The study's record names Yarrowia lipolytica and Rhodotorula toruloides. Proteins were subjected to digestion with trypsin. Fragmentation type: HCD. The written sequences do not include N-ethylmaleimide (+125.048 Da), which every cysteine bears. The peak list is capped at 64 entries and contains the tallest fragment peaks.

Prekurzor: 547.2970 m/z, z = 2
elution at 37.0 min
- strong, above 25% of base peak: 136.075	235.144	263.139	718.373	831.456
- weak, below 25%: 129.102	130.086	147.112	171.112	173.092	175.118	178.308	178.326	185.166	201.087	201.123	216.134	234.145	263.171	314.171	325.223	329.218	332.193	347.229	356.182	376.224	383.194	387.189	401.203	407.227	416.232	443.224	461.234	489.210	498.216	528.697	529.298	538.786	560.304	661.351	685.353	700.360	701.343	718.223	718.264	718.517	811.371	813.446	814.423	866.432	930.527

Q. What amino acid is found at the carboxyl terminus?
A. Lysine (K)

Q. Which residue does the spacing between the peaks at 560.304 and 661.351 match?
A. Subtraction gives 101.047, which matches the residue mass of threonine (T) (101.048).

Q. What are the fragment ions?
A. 147.112 [y1 +K], 332.193 [y3 +GQ], 461.234 [y4 +E], 560.304 [y5 +V], 661.351 [y6 +T], 718.373 [y7 +G], 831.456 [y8 +I], 416.232 [y8(2+)], 930.527 [y9 +V], 263.139 [b2 +YV], 376.224 [b3 +I], 129.102 [y1-H2O], 130.086 [y1-NH3], 443.224 [y4-H2O], 700.360 [y7-H2O], 701.343 [y7-NH3], 813.446 [y8-H2O], 814.423 [y8-NH3], 407.227 [y8-H2O(2+)], 235.144 [a2], 538.786 [precursor-NH3(2+)], 171.112 [internal IG], 201.123 [internal TV], 387.189 [internal GTVE], 136.075 [imm Y]

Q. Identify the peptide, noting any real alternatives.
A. YVIGTVEGQK [firm]